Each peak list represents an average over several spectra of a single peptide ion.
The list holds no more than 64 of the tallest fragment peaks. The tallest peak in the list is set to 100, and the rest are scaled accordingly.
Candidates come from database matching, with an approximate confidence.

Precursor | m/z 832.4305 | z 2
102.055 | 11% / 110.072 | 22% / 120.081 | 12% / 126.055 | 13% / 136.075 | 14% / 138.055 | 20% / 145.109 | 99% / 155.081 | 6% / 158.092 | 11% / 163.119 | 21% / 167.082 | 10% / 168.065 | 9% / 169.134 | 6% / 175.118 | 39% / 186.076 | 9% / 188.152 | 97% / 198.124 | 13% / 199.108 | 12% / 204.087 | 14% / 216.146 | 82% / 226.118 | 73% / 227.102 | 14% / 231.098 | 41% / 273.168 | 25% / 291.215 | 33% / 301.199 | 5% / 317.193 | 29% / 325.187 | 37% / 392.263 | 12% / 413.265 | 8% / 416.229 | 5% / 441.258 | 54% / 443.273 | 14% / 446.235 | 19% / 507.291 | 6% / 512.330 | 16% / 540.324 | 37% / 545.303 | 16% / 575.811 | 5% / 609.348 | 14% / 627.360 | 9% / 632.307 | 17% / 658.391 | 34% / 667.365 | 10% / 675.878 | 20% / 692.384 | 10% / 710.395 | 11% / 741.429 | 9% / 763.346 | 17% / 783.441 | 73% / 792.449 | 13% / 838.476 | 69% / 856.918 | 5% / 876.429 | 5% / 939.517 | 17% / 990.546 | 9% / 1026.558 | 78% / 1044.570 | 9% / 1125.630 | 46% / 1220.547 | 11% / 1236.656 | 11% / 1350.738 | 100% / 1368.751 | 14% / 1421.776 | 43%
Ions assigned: 102.055 = imm E; 145.109 = whole tag; 158.092 = y1-NH3; 175.118 = y1; 188.152 = a1; 198.124 = int PQ-CO; 199.108 = int TP; 216.146 = b1; 226.118 = int PQ; 317.193 = y3; 325.187 = int PQV; 413.265 = a3; 441.258 = b3; 446.235 = y4; 512.330 = a4; 540.324 = b4; 545.303 = y5; 609.348 = b5-H2O; 627.360 = b5; 658.391 = y6; 675.878 = y13-H3PO4(2+); 710.395 = b6-H2O; 741.429 = y7-H3PO4; 783.441 = parent-H3PO4(2+); 838.476 = y8-H3PO4; 939.517 = y9-H3PO4; 1026.558 = y10-H3PO4; 1125.630 = y11-H3PO4; 1350.738 = y13-H3PO4
Matches:
- (itraq4)-APQVSTPT(ph)LVEAAR | 80%
- (itraq4)-APQVST(ph)PTLVEAAR | 20%
Localization is not certain.
From protein: Albumin (Alb, P07724); Protein positions: 439-452

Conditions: Taxonomy: Mus musculus. Fragmentation technique: HCD.